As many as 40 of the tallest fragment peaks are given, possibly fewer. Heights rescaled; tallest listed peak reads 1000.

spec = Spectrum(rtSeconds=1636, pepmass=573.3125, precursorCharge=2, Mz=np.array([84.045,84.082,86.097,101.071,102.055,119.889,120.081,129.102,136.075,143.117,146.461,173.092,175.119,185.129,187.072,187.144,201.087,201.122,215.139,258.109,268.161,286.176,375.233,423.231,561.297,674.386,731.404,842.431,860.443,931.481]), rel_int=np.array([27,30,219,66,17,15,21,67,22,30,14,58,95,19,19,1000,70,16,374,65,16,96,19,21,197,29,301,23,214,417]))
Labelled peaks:
* 175.119 = y_1 +R
* 375.233 = y_3 +TV
* 561.297 = y_5 +GE
* 674.386 = y_6 +I
* 731.404 = y_7 +G
* 860.443 = y_8 +E
* 931.481 = y_9 +A
* 215.139 = b_2 +TL
* 286.176 = b_3 +A
* 842.431 = y_8-18
* 268.161 = b_3-18
* 187.144 = a_2
* 173.092 = int. AE-28
* 185.129 = int. LA
* 187.072 = int. EG
* 201.087 = int. AE
* 201.122 = int. TV
* 258.109 = int. AEG
* 84.045 = E-18 immonium
* 86.097 = L/I immonium
* 102.055 = E immonium
First choice: TLAEGIGETVR
Probability correct: 99%
Chemical formula: C48H84N14O18; Calculated mass: 1144.6088 Da; Protein: Alpha-ketoglutaric semialdehyde dehydrogenase xylA (xylA, A0A0H3C801); Position in protein: 94-104; Protein's organism: Caulobacter vibrioides; Measured neutral mass: 1144.610 Da

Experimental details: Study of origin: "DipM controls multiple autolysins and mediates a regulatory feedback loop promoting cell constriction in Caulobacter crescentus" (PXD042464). The analysed material came from Caulobacter vibrioides. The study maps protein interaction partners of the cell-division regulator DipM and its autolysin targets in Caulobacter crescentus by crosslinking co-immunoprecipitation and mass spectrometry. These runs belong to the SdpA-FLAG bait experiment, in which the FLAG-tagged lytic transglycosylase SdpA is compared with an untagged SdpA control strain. Sample conditions: strain: NA1000 derivative; material: cells; extract: anti-FLAG co-immunoprecipitation after formaldehyde crosslinking. Protease used: trypsin. Fragmentation by HCD; spectra measured on Q Exactive Plus.